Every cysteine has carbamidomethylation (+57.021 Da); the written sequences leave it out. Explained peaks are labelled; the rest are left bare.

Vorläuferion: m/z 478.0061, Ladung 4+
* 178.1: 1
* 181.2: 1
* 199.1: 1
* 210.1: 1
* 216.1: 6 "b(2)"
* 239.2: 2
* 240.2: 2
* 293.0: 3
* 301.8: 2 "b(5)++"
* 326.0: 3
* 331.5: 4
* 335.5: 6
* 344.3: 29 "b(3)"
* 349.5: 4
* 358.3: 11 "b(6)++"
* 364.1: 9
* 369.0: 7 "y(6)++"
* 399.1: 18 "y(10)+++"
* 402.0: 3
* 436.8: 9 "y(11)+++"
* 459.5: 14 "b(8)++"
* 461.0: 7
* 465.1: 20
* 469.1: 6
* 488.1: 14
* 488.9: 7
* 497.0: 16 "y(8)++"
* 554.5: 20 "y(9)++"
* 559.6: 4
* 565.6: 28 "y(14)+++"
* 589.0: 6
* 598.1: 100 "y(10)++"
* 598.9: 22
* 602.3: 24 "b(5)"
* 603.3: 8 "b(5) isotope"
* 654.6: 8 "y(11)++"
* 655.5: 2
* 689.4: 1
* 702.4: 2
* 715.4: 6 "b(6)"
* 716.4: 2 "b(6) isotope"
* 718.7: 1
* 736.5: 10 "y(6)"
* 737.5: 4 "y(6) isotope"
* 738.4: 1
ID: SQKEEISDQKPIEHIK (very high)
Modified residues: none; Calculated monoisotopic mass: 1907.9953 Da; Error: +0.0 ppm; Share of listed intensity explained: 71%; Taxon: Saccharomyces cerevisiae; Observed mass: 1907.995 Da

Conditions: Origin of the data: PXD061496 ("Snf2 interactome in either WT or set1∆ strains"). Organism of origin: Saccharomyces cerevisiae. Sample conditions: material: Snf2-GFP affinity purification; extract: GFP nanobody pull-down, in-gel trypsin digest. Protease: trypsin. Spectra were acquired on Orbitrap Fusion. Low-resolution MS/MS; allow 0.5 m/z on fragment masses.